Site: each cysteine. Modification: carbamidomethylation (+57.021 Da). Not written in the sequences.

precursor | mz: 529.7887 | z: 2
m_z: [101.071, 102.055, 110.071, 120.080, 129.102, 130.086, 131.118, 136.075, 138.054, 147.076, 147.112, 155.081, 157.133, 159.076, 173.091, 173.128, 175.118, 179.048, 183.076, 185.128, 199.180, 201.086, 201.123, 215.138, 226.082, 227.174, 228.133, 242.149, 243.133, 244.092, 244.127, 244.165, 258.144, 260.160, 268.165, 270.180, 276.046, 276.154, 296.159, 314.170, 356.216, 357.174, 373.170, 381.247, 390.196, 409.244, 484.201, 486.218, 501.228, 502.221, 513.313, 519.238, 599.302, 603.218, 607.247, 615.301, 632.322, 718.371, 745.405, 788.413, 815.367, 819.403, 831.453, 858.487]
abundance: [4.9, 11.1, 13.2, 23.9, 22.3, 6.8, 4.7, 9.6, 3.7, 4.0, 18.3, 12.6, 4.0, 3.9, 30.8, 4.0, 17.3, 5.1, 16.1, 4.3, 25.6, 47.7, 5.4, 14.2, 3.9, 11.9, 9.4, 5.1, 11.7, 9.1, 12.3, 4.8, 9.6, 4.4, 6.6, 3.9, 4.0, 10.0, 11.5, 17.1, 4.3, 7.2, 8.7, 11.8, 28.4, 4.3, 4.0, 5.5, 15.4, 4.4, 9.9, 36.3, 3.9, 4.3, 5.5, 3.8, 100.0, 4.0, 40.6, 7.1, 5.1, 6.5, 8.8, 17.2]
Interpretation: EALILENEK (0.99)
Formula: C46H79N11O17 | Calculated monoisotopic mass: 1057.5655 Da | Explained intensity: 70% | Bonds covered: 7 of 8 | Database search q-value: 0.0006 | From protein: Major antigen-like (LOC116302483, A0A6P8IMP2) | Specificity: one end was not made by the enzyme
Assignments: 632.322 -> y5 | 201.086 -> b2 | 745.405 -> y6 | 519.238 -> y4 | 173.091 -> a2 | 390.196 -> y3 | 199.180 -> internal LI-CO | 129.102 -> y1-H2O | 147.112 -> y1 | 858.487 -> y7 | 314.170 -> b3 | 183.076 -> b2-H2O | 501.228 -> y4-H2O | 215.138 -> internal LE-CO | 227.174 -> internal LI | 243.133 -> internal LE | 296.159 -> b3-H2O | 102.055 -> a1 | 276.154 -> y2 | 258.144 -> y2-H2O | 244.092 -> internal EN | 373.170 -> y3-NH3 | 357.174 -> internal LEN | 130.086 -> y1-NH3 | 486.218 -> internal LENE | 356.216 -> internal ILE | 185.128 -> internal AL | 409.244 -> b4-H2O | 157.133 -> internal AL-CO | 226.082 -> internal EN-H2O | 615.301 -> y5-NH3

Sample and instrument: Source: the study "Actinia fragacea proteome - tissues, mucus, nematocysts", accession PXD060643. This one is from Actinia fragacea. Sample conditions: extract: SDT buffer protein extract, trypsin digest. The digestion used trypsin. Instrument: Q Exactive HF; fragmentation: HCD.